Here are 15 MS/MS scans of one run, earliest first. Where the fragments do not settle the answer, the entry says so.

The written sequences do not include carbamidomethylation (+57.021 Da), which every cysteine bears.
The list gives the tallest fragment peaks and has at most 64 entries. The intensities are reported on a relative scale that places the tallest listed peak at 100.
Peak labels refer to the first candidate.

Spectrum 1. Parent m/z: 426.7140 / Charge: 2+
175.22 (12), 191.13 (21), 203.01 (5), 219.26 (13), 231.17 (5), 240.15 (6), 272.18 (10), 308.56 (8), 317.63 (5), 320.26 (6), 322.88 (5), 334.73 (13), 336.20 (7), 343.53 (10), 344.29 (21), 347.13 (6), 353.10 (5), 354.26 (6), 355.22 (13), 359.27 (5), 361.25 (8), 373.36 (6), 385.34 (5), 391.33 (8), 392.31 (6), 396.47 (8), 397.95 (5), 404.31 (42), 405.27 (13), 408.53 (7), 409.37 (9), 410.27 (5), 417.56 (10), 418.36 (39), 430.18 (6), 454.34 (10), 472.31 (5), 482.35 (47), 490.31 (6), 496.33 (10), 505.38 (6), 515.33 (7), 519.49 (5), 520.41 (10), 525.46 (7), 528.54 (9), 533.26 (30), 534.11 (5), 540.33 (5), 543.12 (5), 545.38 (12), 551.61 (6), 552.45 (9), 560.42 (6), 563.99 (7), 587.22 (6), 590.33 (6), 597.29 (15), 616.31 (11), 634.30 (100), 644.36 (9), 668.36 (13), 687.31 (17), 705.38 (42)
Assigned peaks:
ion	m/z
y1	175.22
y3	347.13
y4	404.31
y5	533.26
y6	634.30
y7	705.38
b2	219.26
b3	320.26
y5-H2O	515.33
y6-H2O	616.31
y7-H2O	687.31
a2	191.13
parent-H2O++	417.56
y4 M+1	405.27
y5 M+1	534.11
Best hit: FATEGTAR
Probability: 0.85
Other possibilities: anything else 0.15
Neutral mass: 851.413 Da; Residues whose order the peaks leave open: T6-A7

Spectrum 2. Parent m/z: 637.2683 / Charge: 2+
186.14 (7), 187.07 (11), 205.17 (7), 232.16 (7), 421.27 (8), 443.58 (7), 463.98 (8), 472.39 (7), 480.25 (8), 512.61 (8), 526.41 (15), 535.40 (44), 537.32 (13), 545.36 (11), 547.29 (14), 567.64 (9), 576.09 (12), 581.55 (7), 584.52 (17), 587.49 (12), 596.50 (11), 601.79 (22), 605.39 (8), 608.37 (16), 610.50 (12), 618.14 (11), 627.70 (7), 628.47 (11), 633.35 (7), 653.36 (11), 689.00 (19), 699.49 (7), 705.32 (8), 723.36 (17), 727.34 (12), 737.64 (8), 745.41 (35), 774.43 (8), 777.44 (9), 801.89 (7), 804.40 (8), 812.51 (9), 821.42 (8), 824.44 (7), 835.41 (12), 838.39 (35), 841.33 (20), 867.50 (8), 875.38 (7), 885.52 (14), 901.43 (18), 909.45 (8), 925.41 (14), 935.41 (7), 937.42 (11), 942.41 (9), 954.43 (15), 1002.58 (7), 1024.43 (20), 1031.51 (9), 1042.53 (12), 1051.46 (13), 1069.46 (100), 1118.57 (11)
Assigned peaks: no assignments
Best hit: unassigned
Neutral mass: 1272.522 Da

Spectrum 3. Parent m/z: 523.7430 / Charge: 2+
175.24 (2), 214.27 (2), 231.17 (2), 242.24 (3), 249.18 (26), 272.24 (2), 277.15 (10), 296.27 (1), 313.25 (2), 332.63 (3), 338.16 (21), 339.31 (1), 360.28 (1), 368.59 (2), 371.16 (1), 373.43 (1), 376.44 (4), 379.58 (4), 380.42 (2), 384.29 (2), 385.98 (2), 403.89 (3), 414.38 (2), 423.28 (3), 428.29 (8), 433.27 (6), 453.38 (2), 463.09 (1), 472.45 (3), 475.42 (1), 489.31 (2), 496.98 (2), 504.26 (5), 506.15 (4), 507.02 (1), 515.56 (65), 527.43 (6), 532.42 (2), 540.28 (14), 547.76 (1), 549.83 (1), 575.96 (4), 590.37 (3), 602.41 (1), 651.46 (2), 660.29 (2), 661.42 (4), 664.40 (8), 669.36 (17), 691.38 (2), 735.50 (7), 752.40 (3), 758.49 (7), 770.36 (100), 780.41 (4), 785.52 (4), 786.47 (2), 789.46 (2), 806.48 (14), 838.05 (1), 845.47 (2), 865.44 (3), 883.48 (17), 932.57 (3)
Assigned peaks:
ion	m/z
y2	338.16
y4	540.28
y5	669.36
y6	770.36
y7	883.48
b2	277.15
y6-H2O	752.40
y7-H2O	865.44
b6-H2O	691.38
a2	249.18
Best hit: YLTESDYR
Probability: 0.99
Neutral mass: 1045.471 Da; Residues whose order the peaks leave open: S5-D6, Y7-R8

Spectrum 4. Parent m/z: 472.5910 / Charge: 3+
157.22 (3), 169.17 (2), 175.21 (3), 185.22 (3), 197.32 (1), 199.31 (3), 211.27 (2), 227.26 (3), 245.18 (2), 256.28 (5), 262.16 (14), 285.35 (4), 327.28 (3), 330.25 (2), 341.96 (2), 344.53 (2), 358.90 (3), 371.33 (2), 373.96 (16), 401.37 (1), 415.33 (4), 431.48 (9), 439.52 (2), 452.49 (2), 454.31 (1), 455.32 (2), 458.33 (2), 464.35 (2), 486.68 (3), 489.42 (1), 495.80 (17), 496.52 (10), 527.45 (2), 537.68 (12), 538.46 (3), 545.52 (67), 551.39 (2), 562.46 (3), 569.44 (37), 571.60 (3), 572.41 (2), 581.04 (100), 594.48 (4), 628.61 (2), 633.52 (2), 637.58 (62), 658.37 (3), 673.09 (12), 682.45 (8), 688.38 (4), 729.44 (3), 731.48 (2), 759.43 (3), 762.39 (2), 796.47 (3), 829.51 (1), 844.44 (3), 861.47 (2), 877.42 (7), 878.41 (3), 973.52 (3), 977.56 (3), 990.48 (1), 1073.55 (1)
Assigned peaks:
ion	m/z
y1	175.21
y5	562.46
y7++	373.96
y8	861.47
y8++	431.48
y9	990.48
y9++	495.80
y10++	545.52
y11++	581.04
y12++	637.58
y13++	673.09
b3	256.28
b4	327.28
y4-NH3	458.33
y6-NH3	658.37
y7-NH3	729.44
y8-NH3	844.44
y9-NH3	973.52
Best hit: AALAVEDALSGSRR
Probability: 0.98
Neutral mass: 1414.751 Da; Residues whose order the peaks leave open: A8-L9, S10-R13

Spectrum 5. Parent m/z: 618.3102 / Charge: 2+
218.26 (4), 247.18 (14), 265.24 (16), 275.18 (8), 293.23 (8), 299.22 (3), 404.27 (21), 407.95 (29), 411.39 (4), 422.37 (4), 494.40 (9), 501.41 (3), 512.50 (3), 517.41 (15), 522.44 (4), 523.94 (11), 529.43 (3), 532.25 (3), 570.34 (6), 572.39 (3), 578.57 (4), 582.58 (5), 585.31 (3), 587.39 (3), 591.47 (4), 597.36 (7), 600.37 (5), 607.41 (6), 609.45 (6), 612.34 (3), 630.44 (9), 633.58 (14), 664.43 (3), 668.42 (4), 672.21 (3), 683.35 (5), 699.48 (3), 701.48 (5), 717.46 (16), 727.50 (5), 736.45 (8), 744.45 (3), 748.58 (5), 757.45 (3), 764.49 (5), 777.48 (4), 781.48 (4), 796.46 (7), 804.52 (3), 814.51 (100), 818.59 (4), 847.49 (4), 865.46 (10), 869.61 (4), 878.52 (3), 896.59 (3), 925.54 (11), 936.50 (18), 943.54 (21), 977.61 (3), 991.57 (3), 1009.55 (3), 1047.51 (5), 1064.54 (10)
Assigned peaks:
ion	m/z
y2	218.26
y4	404.27
y5	517.41
y6	630.44
y7	717.46
y8	814.51
y8++	407.95
y9	943.54
b2	293.23
y6-H2O	612.34
y7-H2O	699.48
y8-H2O	796.46
y9-H2O	925.54
b2-H2O	275.18
a2	265.24
Best hit: EYEPSLIGEAK
Probability: 0.98
Neutral mass: 1234.606 Da; Residues whose order the peaks leave open: E1-Y2, G8-E9, A10-K11

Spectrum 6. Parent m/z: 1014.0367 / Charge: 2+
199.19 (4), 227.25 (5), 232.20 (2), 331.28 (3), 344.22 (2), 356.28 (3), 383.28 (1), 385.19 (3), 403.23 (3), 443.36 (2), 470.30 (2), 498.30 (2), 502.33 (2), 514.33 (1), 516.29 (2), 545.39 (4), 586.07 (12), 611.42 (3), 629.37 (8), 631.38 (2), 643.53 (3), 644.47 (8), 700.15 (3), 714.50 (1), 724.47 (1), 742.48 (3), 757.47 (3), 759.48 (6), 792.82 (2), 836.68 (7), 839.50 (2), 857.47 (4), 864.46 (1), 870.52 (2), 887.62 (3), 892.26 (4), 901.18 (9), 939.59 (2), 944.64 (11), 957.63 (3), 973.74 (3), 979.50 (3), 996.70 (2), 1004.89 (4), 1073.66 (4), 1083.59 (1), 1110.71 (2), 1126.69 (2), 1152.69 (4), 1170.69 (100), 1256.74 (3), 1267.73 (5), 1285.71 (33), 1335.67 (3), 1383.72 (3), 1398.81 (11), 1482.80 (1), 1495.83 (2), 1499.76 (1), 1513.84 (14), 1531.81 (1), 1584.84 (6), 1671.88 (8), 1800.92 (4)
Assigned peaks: no assignments
Best hit: no confident match
Neutral mass: 2026.059 Da

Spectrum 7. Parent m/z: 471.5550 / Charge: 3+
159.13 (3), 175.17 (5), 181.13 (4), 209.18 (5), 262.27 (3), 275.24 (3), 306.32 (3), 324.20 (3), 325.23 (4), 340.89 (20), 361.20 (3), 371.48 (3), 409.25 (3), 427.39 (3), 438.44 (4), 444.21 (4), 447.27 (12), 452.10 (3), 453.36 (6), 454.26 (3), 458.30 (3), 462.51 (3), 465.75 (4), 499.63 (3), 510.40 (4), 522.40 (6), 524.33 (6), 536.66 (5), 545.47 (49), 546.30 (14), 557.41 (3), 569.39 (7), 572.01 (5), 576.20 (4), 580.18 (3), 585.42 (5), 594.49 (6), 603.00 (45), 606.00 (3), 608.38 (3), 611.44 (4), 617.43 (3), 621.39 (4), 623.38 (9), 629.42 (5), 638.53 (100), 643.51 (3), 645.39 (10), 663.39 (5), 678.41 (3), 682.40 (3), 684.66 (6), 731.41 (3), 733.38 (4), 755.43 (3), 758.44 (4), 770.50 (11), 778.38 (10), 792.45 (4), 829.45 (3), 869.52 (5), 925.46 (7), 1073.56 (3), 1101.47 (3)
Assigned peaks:
ion	m/z
y1	175.17
y2	361.20
y3	524.33
y4++	340.89
y7++	545.47
y8++	603.00
y9++	638.53
b2	209.18
b3	324.20
b6	733.38
y4-NH3	663.39
y5-NH3	778.38
W immonium	159.13
Best hit: HADFFDRYWR
Probability: 0.95
Neutral mass: 1411.643 Da; Residues whose order the peaks leave open: F4-D6

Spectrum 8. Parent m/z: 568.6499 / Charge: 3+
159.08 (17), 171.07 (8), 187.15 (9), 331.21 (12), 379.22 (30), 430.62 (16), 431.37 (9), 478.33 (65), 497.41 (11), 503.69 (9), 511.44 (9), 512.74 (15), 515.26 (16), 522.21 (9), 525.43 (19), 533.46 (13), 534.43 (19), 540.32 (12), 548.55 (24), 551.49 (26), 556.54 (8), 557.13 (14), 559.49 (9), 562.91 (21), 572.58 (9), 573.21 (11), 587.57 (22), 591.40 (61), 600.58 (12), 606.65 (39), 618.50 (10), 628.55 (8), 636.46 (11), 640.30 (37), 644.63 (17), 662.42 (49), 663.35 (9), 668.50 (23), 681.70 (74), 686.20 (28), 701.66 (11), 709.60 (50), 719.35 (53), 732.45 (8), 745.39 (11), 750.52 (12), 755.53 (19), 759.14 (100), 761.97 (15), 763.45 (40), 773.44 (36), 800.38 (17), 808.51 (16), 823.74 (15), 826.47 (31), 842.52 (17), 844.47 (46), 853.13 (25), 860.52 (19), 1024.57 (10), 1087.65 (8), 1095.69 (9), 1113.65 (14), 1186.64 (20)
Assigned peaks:
ion	m/z
y3	379.22
y4	478.33
y5	591.40
y6	662.42
y7	763.45
y8	860.52
b7	773.44
b8	844.47
b11	1113.65
y8-H2O	842.52
b6-H2O	640.30
b8-H2O	826.47
b10-H2O	1024.57
b10-H2O++	512.74
b11-H2O++	548.55
a7 or y7-H2O	745.39
parent-H2O+++	562.91
Best hit: ESLKTVDAPTAIVFGR
Probability: 0.98
Neutral mass: 1702.928 Da; Residues whose order the peaks leave open: E1-D7, F14-R16

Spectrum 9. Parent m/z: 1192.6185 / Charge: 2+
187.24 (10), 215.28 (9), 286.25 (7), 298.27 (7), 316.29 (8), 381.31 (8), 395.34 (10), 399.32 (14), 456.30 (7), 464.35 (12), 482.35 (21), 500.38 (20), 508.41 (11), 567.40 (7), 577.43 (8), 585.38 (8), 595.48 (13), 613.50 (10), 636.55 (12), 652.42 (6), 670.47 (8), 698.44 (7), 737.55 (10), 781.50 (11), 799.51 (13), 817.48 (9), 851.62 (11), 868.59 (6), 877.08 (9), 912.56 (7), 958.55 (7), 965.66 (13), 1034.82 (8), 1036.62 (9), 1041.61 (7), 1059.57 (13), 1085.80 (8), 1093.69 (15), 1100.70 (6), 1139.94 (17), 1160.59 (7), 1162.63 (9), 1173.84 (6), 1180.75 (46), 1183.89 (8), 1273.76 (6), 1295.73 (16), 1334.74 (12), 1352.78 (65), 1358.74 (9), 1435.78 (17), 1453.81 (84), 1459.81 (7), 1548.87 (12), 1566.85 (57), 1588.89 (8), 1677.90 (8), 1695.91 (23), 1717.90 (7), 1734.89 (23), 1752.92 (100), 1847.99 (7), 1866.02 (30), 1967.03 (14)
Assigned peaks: no assignments
Best hit: none found
Neutral mass: 2383.222 Da

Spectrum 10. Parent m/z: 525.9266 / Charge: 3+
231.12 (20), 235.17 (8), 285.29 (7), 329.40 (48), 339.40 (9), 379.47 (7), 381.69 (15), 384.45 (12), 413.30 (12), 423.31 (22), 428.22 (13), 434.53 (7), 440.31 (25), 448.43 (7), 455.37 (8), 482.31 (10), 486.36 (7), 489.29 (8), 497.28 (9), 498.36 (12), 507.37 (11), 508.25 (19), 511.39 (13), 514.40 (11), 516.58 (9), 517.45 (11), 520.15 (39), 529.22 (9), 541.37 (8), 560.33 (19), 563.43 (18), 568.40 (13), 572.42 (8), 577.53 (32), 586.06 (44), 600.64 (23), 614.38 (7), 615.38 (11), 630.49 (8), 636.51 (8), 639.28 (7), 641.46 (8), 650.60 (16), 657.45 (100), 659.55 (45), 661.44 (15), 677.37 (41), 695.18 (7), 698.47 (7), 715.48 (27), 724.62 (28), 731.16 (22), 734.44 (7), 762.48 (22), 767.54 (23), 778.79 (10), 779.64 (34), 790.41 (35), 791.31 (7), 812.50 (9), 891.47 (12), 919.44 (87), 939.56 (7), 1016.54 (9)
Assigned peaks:
ion	m/z
y3	423.31
y4	560.33
y5	657.45
y5++	329.40
y9++	586.06
y10++	659.55
y11+++	489.29
b5	677.37
b5++	339.40
b6	790.41
b7	919.44
b8	1016.54
b9++	577.53
b11++	715.48
y5-H2O	639.28
b9-H2O++	568.40
a2	231.12
parent-H2O+++	520.15
b6 M+1	791.31
Best hit: [Gln->pyro-Glu]-QFFDRIEPHFEK
Probability: 0.90
Neutral mass: 1574.758 Da; Residues whose order the peaks leave open: D4-R5, F10-E11

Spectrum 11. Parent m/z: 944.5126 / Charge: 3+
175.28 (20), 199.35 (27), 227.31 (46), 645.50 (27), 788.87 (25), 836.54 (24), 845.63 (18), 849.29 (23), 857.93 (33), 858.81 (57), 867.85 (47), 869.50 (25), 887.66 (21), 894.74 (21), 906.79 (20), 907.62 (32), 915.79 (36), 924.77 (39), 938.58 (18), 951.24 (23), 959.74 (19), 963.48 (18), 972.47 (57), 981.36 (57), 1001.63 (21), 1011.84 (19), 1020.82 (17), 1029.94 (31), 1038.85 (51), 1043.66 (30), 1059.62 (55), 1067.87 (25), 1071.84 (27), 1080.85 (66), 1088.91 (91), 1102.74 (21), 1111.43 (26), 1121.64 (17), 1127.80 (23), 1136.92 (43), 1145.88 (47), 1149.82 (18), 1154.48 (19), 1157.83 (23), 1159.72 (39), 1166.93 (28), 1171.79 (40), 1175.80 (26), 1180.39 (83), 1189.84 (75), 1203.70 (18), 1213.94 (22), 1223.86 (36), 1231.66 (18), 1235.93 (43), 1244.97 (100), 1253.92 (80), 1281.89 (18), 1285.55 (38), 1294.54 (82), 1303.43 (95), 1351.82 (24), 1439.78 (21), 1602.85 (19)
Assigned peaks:
ion	m/z
y1	175.28
y5	645.50
y16++	924.77
y17++	981.36
y18++	1038.85
y19++	1088.91
y20++	1145.88
y22++	1253.92
y22+++	836.54
y23++	1303.43
y23+++	869.50
b2	227.31
parent-H2O+++	938.58
Best hit: ILVESLTDIDQELYLGAVVDRGTRR
Probability: 0.80
Other possibilities: anything else 0.20
Neutral mass: 2830.516 Da

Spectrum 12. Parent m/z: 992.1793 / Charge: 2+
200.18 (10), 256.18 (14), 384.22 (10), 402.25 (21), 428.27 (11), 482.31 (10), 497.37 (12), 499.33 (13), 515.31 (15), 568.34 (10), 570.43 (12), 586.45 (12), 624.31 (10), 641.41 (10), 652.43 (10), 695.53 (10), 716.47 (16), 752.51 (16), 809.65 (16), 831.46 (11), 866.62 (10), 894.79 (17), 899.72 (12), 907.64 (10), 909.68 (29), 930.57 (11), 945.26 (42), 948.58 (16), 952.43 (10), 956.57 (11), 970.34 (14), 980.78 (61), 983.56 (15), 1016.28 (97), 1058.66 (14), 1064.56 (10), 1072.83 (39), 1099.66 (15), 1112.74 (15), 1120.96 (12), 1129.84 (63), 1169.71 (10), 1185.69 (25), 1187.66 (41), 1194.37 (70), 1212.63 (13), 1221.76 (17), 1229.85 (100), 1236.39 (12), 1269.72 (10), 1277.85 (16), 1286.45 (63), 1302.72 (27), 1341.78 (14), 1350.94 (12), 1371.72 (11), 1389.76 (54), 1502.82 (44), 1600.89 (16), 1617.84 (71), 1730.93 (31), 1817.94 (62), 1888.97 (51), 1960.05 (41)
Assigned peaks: no assignments
Best hit: unidentified
Neutral mass: 1982.344 Da

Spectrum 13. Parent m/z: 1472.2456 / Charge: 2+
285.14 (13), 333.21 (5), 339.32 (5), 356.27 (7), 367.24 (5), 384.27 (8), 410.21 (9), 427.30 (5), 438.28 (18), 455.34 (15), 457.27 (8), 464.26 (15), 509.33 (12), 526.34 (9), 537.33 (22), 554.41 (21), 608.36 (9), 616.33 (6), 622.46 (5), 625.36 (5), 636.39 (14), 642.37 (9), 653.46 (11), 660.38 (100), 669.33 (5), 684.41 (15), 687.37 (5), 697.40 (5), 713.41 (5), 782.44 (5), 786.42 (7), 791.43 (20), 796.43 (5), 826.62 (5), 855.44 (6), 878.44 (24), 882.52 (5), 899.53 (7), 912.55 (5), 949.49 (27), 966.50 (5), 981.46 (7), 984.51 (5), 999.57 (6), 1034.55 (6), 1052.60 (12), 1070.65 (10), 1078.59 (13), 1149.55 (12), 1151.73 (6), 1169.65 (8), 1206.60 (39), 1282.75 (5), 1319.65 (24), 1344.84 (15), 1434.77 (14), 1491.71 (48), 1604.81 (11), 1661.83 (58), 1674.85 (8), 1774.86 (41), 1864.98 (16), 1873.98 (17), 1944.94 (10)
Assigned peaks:
ion	m/z
y3	333.21
y4	464.26
y6	660.38
y7	791.43
y20	1944.94
b3	285.14
b4	384.27
b5	455.34
b6	554.41
b7	653.46
b9	855.44
b10	912.55
b11	999.57
y6-H2O	642.37
y30-H2O++	1434.77
b4-NH3	367.24
b5-NH3	438.28
b6-NH3	537.33
b7-NH3	636.39
b11-H2O	981.46
b21-NH3	1864.98
a4	356.27
a5	427.30
a6	526.34
a7	625.36
Best hit: GNLVAVVSDGSSVLGLGDIGAEAAMPVMEGK
Probability: 0.90
Neutral mass: 2942.477 Da; Residues whose order the peaks leave open: G1-L3, S8-D9, S12-A24, P26-V27, E29-K31

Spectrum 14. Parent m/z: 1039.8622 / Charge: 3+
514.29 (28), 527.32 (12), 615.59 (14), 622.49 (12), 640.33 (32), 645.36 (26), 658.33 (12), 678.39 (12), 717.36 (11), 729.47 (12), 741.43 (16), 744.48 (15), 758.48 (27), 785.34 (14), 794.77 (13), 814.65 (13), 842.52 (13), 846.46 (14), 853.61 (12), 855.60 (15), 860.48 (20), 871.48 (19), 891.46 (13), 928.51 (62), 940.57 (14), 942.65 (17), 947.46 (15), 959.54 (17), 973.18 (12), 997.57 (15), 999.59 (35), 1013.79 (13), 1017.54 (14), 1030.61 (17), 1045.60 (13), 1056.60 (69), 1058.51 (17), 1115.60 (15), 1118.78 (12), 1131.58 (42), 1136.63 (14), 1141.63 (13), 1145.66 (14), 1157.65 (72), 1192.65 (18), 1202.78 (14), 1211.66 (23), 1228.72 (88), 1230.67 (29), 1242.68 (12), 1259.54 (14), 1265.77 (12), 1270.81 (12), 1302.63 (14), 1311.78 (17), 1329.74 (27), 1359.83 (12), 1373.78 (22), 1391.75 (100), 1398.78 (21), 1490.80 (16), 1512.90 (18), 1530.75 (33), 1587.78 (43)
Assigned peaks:
ion	m/z
y4	514.29
y5	645.36
y6	758.48
y7	871.48
y8	928.51
y9	999.59
y10	1056.60
y11	1157.65
y12	1228.72
y13	1391.75
y14	1490.80
y15	1587.78
y15++	794.77
b6	527.32
b7	640.33
b8	741.43
b12	1131.58
b13	1230.67
b14	1329.74
b16	1530.75
b17++	814.65
b27++	1302.63
y12-NH3	1211.66
y13-H2O	1373.78
b7-H2O	622.49
b14-H2O	1311.78
b15-H2O	1398.78
Best hit: LASPTGITGMSDVVSNPVYATGAGLLMYGFK
Probability: 0.99
Neutral mass: 3116.565 Da; Residues whose order the peaks leave open: L1-G6, G9-D12, S15-N16, Y28-K31

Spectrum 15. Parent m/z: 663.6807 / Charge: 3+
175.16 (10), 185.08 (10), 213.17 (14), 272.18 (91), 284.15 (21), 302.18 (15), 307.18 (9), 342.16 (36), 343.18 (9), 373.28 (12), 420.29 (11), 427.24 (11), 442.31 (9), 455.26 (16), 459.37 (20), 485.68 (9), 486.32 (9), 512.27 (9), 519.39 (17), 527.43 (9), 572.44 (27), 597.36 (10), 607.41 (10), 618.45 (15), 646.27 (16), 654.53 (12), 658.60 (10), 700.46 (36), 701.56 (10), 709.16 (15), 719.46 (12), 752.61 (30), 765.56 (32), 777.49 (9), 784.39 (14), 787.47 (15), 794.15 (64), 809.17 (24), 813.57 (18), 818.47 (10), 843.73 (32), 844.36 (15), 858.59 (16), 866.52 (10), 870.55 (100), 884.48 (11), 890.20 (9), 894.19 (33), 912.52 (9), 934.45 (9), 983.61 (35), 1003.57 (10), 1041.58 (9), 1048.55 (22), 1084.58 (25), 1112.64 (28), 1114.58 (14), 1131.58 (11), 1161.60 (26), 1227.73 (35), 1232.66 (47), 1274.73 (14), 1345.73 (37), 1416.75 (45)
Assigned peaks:
ion	m/z
y1	175.16
y2	272.18
y5	572.44
y6	719.46
y7	818.47
y9	1048.55
y10	1161.60
y11	1274.73
y13++	752.61
y14++	809.17
y15++	844.36
y16++	894.19
b3	302.18
b4	373.28
b5	486.32
b2-H2O	185.08
b3-H2O	284.15
b13-H2O++	700.46
Best hit: DSVALTQILDDVFGKDPR
Probability: 0.99
Neutral mass: 1988.020 Da; Residues whose order the peaks leave open: D1-S2, T6-Q7, G14-D16

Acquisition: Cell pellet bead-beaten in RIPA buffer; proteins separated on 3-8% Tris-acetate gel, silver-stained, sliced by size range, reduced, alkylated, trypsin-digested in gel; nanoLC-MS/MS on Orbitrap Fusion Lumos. Enzyme used for proteolysis: trypsin. Tandem mass spectra were obtained on Orbitrap Fusion Lumos. Expect fragment mass errors of up to 0.5 m/z.